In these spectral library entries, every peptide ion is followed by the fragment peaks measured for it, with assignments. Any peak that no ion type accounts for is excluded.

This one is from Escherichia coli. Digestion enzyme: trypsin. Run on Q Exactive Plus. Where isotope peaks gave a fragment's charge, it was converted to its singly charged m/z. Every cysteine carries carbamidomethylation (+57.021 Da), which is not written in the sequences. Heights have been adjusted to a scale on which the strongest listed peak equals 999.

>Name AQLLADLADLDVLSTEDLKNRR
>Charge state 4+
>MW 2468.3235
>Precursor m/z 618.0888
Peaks
157.133 = 50 [LA-CO internal]
175.119 = 50 [y1]
183.076 = 151 [b2-NH3]
185.128 = 46 [LA internal]
187.071 = 45 [AD internal]
199.180 = 147 [LL-CO internal]
200.102 = 434 [b2]
201.122 = 127 [LS internal]
227.175 = 95 [LL internal]
229.118 = 97 [DL internal]
298.212 = 25 [LLA internal]
300.154 = 158 [LAD internal]
313.186 = 239 [b3]
344.144 = 49 [DLD internal]
371.191 = 28 [ADLA internal]
409.244 = 24 [b4-NH3]
413.238 = 82 [LLAD internal]
415.180 = 54 [DLAD internal]
426.270 = 75 [b4]
497.310 = 65 [b5]
595.311 = 24 [b6-NH3]
612.333 = 150 [b6]
686.440 = 143 [y5]
708.391 = 22 [b7-NH3]
725.417 = 108 [b7]
796.455 = 48 [b8]
801.467 = 38 [y6]
911.480 = 73 [b9]
1031.556 = 71 [y8]
1101.567 = 26 [y9-NH3]
1118.588 = 477 [y9]
1139.590 = 23 [b11]
1214.649 = 40 [y10-NH3]
1231.671 = 725 [y10]
1313.715 = 25 [y11-NH3]
1330.739 = 553 [y11]
1428.746 = 67 [y12-NH3]
1445.765 = 999 [y12]
1540.831 = 30 [y13-H2O]
1558.849 = 390 [y13]
1655.857 = 85 [y14-H2O]
1673.875 = 772 [y14]
1726.888 = 51 [y15-H2O]
1744.912 = 503 [y15]
1857.997 = 147 [y16]
1955.006 = 24 [y17-H2O]
1973.023 = 208 [y17]
2026.045 = 36 [y18-H2O]
2044.059 = 343 [y18]
2157.140 = 30 [y19]
Chance of being right: 99%

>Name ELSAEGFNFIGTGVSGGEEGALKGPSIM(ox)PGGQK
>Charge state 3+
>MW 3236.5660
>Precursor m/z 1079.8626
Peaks
129.102 = 39 [y1-H2O]
159.077 = 32 [SA internal]
215.139 = 82 [a2]
243.134 = 40 [b2]
288.120 = 31 [SAE internal]
312.156 = 74 [b3-H2O]
330.167 = 27 [b3]
365.182 = 37 [y7-NH3(2+)]
383.191 = 75 [b4-H2O]
486.268 = 120 [y5]
512.236 = 33 [b5-H2O]
530.245 = 37 [b5]
569.250 = 34 [b6-H2O]
633.301 = 28 [y6]
831.354 = 27 [b8-NH3]
848.378 = 42 [b8]
864.932 = 50 [y18(2+)]
977.435 = 122 [b9-H2O]
986.495 = 113 [y21(2+)]
995.444 = 52 [b9]
1056.523 = 40 [y23-H2O(2+)]
1108.524 = 36 [b10]
1115.589 = 29 [y11]
1485.764 = 30 [y15]
1815.892 = 159 [y19]
2073.027 = 107 [y22]
2113.015 = 49 [y23-NH3]
2130.049 = 999 [y23]
2179.121 = 77 [y24-CH4SO]
2243.135 = 407 [y24]
2326.205 = 35 [y25-CH4SO]
2390.206 = 276 [y25]
2440.237 = 58 [y26-CH4SO]
2504.246 = 273 [y26]
2651.299 = 134 [y27]
2690.312 = 66 [y28-H2O]
2708.333 = 474 [y28]
2837.372 = 247 [y29]
Chance of being right: 99%

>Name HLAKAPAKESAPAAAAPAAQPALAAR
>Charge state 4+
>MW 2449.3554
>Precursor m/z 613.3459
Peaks
101.071 = 16 [imm Q]
110.071 = 61 [imm H]
141.102 = 86 [AP-CO internal]
169.097 = 257 [AP internal]
175.119 = 23 [y1]
200.103 = 15 [AQ internal]
223.155 = 43 [a2]
240.135 = 184 [APA internal]
251.149 = 171 [b2]
311.169 = 15 [APAA internal]
317.192 = 20 [y3]
368.193 = 131 [PAAQ internal]
424.908 = 35 [b13(3+)]
430.278 = 19 [y4]
501.315 = 26 [y5]
518.799 = 17 [y11(2+)]
598.367 = 999 [y6]
709.404 = 33 [y16(2+)]
726.422 = 74 [y7]
734.403 = 41 [b16-H2O(2+)]
744.408 = 110 [y17-NH3(2+)]
797.459 = 142 [y8]
868.498 = 29 [y9]
965.552 = 994 [y10]
1104.614 = 85 [b11]
1272.703 = 77 [b13]
1343.742 = 424 [b14]
1414.777 = 644 [b15]
1485.816 = 713 [b16]
Chance of being right: 99%